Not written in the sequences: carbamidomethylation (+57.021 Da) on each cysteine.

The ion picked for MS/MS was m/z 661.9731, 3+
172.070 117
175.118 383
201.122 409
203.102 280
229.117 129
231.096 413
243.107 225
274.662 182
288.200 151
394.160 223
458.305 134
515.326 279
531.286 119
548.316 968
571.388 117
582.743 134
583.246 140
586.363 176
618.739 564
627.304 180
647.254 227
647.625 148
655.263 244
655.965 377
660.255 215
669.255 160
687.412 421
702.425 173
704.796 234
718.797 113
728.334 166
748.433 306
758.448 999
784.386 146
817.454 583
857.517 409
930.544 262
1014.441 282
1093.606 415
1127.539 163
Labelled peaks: 175.118 y1 | 288.200 y2 | 548.316 y4 | 274.662 y4(2+) | 748.433 y6 | 531.286 y4-NH3 | 655.965 precursor-H2O(3+)
Candidates, best first:
1. SGEYLEVFGTDTVPYLR, carrying a calcium ion in place of two protons (+37.947 Da) at an undetermined site - 0.40
Precursor neutral mass: 1982.897 Da

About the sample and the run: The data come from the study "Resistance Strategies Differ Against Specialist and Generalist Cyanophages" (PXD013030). Sample conditions: organism: Synechococcus; treatment: cyanophage infection. Digestion: trypsin. The mass spectrometer used was Q Exactive, with HCD as the fragmentation method.